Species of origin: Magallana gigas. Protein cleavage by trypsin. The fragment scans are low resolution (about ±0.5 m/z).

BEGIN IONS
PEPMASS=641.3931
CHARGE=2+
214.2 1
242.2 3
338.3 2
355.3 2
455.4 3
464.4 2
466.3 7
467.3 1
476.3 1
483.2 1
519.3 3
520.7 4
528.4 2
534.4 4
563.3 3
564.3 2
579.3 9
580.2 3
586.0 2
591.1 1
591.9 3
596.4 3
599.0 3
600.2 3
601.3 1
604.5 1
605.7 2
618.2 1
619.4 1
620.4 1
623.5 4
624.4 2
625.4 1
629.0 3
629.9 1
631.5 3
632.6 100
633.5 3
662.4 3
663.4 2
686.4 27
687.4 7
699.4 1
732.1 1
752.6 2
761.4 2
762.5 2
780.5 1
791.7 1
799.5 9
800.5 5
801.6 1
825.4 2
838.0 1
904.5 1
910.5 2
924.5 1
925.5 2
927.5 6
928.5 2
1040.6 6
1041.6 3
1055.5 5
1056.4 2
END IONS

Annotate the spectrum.
686.4 -> y6; 799.5 -> y7; 927.5 -> y8; 1040.6 -> y9; 242.2 -> b2; 355.3 -> b3; 596.4 -> b5; 338.3 -> b3-NH3; 466.3 -> b4-NH3; 579.3 -> b5-NH3; 632.6 -> prec-H2O++; 467.3 -> b4-NH3 isotope; 580.2 -> b5-NH3 isotope; 687.4 -> y6 isotope; 800.5 -> y7 isotope; 928.5 -> y8 isotope; 1041.6 -> y9 isotope

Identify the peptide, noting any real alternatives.
QIIQLPIDITK
Confidence: high

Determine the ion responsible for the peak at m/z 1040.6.
The peak at m/z 1040.6 is the ion y9, which here means the last 9 residues (IQLPIDITK), charge 1+.

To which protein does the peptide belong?
39S ribosomal protein L55, mitochondrial (A0A8W8MP97), residues 61 to 71; number of other genes with the same peptide: 2.